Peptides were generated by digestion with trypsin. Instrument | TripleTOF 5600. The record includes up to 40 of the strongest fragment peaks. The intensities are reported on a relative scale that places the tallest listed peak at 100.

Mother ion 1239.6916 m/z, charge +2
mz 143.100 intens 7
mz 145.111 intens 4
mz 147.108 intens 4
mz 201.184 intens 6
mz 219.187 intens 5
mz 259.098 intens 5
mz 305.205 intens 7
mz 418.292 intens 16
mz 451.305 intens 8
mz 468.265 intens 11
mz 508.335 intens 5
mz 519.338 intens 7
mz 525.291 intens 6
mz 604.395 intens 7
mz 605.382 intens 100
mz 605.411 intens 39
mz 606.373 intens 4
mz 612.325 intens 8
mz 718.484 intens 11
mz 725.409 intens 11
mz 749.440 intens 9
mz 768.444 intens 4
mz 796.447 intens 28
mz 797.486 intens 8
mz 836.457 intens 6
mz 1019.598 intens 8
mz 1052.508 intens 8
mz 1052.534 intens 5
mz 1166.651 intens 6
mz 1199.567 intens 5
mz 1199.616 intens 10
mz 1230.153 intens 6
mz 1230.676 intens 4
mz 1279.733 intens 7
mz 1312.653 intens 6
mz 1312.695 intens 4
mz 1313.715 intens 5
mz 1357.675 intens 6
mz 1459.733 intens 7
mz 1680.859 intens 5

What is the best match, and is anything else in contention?
[+304.2054]-LTTESSEFLFSDVIPGK[+304.2054] (99%)

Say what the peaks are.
{"508.34": "y2", "605.38": "y3", "718.48": "y4", "1019.60": "y7", "1166.65": "y8", "1279.73": "y9", "418.29": "b1", "519.34": "b2", "749.44": "b4", "836.46": "b5", "1052.53": "b7", "1199.62": "b8", "1312.70": "b9", "1459.73": "b10", "1230.68": "parent-H2O^2"}

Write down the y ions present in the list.
y2, y3, y4, y7, y8 and y9.

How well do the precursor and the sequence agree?
The calculated m/z equals 1239.6830; accordingly, the error equals +6.9 ppm.

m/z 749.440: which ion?
At m/z 749.440 the ion is b4, which denotes the first 4 residues (LTTE), charge 1+.